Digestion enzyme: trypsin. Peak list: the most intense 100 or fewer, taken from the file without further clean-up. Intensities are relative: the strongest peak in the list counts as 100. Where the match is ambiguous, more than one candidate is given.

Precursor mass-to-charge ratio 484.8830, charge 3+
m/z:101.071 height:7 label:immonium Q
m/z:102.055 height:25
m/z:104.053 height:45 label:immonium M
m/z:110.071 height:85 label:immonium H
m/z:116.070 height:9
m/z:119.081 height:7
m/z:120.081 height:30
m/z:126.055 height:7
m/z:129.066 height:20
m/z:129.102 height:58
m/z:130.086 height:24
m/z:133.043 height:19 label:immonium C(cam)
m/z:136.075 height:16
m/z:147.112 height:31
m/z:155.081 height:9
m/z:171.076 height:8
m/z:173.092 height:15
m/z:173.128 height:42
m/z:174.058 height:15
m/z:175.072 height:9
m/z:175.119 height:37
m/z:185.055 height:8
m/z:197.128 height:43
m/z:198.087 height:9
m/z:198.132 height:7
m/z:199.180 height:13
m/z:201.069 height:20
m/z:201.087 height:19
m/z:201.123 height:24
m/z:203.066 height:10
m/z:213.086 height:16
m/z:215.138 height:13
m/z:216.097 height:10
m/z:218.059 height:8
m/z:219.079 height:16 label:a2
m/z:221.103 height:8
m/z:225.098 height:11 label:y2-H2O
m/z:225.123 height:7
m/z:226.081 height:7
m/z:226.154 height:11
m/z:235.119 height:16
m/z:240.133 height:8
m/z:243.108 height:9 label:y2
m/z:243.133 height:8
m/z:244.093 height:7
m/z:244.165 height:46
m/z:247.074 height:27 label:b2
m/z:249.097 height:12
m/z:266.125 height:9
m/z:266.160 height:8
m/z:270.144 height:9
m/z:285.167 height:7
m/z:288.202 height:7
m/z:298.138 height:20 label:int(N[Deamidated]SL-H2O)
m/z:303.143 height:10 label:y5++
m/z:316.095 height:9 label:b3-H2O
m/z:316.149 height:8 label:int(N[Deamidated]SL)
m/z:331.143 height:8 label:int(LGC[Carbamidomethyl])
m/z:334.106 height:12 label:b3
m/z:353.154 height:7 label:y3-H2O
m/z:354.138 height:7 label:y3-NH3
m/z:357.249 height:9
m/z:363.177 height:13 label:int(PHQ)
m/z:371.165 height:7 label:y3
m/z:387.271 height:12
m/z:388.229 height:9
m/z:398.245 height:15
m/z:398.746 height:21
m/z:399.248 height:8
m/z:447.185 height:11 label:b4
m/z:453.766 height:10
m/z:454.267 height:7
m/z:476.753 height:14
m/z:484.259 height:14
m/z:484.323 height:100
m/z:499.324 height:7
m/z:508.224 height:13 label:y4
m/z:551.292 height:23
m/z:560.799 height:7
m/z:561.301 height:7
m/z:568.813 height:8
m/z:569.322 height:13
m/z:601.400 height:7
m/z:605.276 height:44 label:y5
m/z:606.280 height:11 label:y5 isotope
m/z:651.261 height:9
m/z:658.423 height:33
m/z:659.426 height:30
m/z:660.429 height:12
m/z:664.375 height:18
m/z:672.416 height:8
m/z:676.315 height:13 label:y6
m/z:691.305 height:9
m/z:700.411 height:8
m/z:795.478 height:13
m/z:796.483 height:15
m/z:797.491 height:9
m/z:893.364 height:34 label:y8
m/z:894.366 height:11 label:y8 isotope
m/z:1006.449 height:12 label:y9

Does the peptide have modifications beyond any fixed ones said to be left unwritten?
Yes, it is modified: deamidation on N2 and carbamidomethylation on C7.

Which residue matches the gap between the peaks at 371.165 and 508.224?
The difference is 137.059, which corresponds to histidine (H), residue mass 137.059.

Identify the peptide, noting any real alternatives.
MN[Deamidated]SLLGC[Carbamidomethyl]APHQHS
Assignment confidence: 0.98

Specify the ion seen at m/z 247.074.
Peak at m/z 247.074, assigned b2: the first 2 residues (MN), charge 1+.

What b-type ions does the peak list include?
b2, b3 and b4.

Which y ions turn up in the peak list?
y2, y3, y4, y5, y6, y8 and y9.

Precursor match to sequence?
Theoretical m/z 484.8835; mass error -1.0 ppm.